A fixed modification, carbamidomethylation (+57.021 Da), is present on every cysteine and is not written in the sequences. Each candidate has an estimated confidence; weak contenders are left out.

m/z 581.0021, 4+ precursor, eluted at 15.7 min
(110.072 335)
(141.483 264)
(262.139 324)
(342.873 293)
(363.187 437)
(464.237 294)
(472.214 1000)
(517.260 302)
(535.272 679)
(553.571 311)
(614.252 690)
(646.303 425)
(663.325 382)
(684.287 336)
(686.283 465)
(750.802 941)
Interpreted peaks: 110.072 [imm H]; 262.139 [y2]; 363.187 [y3]; 464.237 [y4]; 472.214 [b4]; 517.260 [y5-H2O]; 535.272 [y5]; 553.571 [b15³⁺]; 614.252 [b10²⁺]; 646.303 [y6-NH3]; 663.325 [y6]; 684.287 [b6]; 686.283 [b12²⁺]; 750.802 [b13²⁺]
Possible sequences: {"READPDDHYQSGEGTQATTDK": "firm, 99%"}
PTMs: none
Formula: C93H141N29O41
Bond coverage: 10 of 20
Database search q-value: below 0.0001
Protein match: Inositol 1,4,5-trisphosphate-gated calcium channel ITPR1 (Itpr1, P11881)
Residues: 1931-1951
Measured neutral mass: 2319.979 Da
Residues the ladder does not order: R1-D4, P5-D6, D7-Q10, S11-G12, G14-T15, D20-K21

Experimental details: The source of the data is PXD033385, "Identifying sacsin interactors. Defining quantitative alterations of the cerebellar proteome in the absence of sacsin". Species listed for the study: Homo sapiens and Mus musculus. The study asks what sacsin, the protein lost in the neurodegenerative ataxia ARSACS, does in neurons. Endogenous sacsin was immunoprecipitated from SH-SY5Y cells differentiated into neurons, with SACS knockout cells as the negative control, to find its interactors. Label-free proteomics compared cerebella of 5-month-old Sacs knockout and wild-type mice (3 each, each injected twice). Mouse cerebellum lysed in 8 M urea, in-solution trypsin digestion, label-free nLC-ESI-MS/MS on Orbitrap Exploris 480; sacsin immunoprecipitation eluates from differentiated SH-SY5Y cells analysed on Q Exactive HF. Sample conditions: strain: C57BL/6; material: cerebellum; genotype: wild type; extract: whole tissue lysate (8 M urea); method: Orbitrap Exploris 480. The digesting enzyme was trypsin. How were the ions fragmented? By HCD.